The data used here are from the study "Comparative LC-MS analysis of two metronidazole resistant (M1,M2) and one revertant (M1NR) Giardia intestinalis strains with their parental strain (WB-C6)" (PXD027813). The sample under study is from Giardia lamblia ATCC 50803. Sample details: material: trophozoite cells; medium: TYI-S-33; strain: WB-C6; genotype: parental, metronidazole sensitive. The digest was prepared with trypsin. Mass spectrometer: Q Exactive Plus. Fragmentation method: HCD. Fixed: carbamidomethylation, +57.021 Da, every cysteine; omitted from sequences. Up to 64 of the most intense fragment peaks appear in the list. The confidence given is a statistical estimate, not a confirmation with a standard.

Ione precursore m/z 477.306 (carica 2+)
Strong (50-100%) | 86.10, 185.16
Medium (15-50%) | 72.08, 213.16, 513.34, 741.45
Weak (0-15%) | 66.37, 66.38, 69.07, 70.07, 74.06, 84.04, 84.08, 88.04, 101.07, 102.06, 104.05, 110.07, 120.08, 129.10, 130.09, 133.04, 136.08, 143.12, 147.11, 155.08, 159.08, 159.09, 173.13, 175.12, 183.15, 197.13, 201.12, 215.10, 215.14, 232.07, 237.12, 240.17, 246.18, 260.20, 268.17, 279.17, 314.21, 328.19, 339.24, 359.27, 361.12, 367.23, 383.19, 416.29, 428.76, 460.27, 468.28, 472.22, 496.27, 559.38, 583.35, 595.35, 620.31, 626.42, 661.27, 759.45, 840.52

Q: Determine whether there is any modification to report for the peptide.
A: No, there is none to report.

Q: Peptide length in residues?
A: Peptide length = 9 residues.

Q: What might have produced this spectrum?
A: LVDLPGLVK (prob. 0.99)

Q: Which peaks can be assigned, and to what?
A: [(70.07, "imm(P)"), (72.08, "imm(V)"), (84.08, "imm(K-NH3)"), (86.10, "imm(L/I)"), (88.04, "imm(D)"), (129.10, "y1-H2O"), (130.09, "y1-NH3"), (147.11, "y1"), (155.08, "int PG"), (185.16, "a2"), (213.16, "b2"), (215.10, "int VD"), (246.18, "y2"), (268.17, "int LPG"), (328.19, "b3"), (359.27, "y3"), (367.23, "int PGLV"), (383.19, "int DLPG"), (416.29, "y4"), (513.34, "y5"), (595.35, "b6"), (626.42, "y6"), (741.45, "y7"), (840.52, "y8")]

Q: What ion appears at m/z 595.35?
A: Peak at m/z 595.35, assigned b6: the first 6 residues (LVDLPG), charge 1+.

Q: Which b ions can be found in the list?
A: b2, b3 and b6.

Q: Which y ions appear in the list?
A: y1, y2, y3, y4, y5, y6, y7 and y8.

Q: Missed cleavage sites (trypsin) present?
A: Zero.